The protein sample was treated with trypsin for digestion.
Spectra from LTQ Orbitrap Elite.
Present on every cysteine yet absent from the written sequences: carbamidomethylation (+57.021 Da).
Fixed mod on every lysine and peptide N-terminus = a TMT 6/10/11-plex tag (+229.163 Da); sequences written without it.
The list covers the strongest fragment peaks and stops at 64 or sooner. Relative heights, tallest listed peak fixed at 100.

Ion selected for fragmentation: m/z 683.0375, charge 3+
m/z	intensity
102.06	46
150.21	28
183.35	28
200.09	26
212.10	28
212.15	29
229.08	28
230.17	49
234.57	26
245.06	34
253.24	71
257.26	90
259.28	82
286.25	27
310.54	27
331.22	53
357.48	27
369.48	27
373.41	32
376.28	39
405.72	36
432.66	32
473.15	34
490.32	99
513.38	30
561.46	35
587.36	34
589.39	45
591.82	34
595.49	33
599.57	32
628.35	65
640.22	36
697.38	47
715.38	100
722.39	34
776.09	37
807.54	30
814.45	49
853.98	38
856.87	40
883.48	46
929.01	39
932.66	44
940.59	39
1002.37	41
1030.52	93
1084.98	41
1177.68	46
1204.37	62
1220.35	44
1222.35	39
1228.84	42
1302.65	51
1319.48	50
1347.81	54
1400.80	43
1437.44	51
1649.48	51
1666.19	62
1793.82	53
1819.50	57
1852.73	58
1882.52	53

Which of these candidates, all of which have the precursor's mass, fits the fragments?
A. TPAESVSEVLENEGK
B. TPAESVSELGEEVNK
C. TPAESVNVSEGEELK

Option B. The b and y ion matches total 6 for A, 8 for B and 5 for C.

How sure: very high, 99%
Peaks accounted for: 715.38 is b(5), 490.32 is y(2), 1030.52 is b(8), 628.35 is b(4), 331.22 is b(1), 814.45 is b(6), 230.17 is tag ion, 697.38 is b(5)-H2O, 883.48 is b(7)-H2O, 102.06 is imm. E, 589.39 is y(3), 376.28 is y(1)